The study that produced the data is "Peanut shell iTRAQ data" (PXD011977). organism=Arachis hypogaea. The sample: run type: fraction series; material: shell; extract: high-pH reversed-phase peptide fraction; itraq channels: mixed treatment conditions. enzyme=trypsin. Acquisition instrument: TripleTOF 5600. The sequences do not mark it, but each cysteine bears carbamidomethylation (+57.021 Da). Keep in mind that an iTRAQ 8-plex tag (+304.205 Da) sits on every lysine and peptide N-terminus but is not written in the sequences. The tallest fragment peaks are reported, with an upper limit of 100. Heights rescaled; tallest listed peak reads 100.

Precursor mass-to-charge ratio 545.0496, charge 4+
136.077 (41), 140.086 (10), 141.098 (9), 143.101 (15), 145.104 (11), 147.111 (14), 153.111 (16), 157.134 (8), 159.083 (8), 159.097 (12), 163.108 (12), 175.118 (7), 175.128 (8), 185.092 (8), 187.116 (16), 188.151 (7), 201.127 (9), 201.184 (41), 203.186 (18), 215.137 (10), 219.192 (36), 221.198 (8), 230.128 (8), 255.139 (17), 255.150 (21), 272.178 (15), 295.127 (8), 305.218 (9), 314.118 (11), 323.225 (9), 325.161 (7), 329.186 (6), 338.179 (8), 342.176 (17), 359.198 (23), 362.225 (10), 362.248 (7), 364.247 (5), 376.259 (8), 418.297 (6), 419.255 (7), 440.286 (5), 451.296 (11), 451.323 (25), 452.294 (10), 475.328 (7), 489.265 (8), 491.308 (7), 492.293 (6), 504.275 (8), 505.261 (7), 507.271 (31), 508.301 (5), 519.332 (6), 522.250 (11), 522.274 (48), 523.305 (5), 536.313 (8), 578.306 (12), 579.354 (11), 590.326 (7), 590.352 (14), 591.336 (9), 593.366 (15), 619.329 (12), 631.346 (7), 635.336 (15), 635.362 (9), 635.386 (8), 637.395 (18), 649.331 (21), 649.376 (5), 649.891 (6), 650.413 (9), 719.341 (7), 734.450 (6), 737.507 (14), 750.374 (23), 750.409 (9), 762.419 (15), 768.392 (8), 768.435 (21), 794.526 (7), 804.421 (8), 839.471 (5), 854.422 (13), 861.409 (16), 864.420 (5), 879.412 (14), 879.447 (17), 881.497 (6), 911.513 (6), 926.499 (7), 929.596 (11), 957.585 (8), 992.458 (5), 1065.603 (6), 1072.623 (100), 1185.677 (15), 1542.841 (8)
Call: KGYDIIEDLYSPR
Posterior probability: 99%
Runners-up: none
Modifications: only the fixed ones
Molecular formula: C85[13C]14H157N23[15N]2O29
Error: -13.6 ppm
Share of listed intensity explained: 32%
Bond coverage: 11 of 12
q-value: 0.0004
Measured neutral mass: 2176.169 Da
Stretches of unproven order: S11-P12
Labelled peaks: imm. Y (136.077) | y1 (175.118) | y2-NH3 (255.150) | y3-NH3 (342.176) | y3 (359.198) | internal-YDII (505.261) | y4 (522.274) | b5(2+) (593.366) | y5 (635.362) | b6(2+) (649.891) | b1 (737.507) | y6 (750.374) | b2 (794.526) | y7-H2O (861.409) | y7 (879.412) | a3 (929.596) | b3 (957.585) | b4 (1072.623) | b5 (1185.677) | b8 (1542.841)